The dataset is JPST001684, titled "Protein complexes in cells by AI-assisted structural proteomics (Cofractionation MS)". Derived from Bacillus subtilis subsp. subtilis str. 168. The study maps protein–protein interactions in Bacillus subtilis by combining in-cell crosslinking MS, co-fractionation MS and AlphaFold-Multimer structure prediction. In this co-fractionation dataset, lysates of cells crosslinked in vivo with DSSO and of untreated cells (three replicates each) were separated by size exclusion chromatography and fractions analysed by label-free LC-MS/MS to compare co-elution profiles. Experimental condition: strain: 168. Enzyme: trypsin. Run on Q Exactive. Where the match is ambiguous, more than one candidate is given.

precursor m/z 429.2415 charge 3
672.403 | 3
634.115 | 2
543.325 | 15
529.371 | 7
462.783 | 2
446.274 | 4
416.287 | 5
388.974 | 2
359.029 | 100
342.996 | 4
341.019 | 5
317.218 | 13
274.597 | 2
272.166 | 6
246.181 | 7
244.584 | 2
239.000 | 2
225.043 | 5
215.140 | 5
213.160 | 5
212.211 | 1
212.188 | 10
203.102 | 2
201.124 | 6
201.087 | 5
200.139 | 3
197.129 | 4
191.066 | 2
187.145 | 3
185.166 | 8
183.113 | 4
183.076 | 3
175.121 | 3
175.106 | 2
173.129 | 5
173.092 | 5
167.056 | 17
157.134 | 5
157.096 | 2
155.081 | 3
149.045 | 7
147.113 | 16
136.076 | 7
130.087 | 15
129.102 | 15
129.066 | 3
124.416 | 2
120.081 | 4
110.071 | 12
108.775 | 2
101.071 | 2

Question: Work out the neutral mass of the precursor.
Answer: 1284.703 Da, calculated as (m/z − 1.00728) × 3.

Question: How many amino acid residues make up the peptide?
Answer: Residues: 12.

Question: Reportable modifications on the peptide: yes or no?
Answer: No.

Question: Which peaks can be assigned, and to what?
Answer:
ion	m/z
y1 +K	147.113
y2 +V	246.181
y3 +A	317.218
y4 +V	416.287
y5 +L	529.371
b2 +IT	215.140
y1-H2O	129.102
y1-NH3	130.087
b2-H2O	197.129
a2	187.145
Imm-Q	101.071

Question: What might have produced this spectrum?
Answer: ITENNGQLVAVK
Est. probability: 99%

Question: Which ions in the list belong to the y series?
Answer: y1, y2, y3, y4 and y5.

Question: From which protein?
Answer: DNA gyrase subunit A (gyrA, P05653), residues 743 to 754.

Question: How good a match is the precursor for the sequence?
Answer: From the calculated m/z, 429.2419, an error of -0.8 ppm follows.

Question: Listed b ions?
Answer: b2.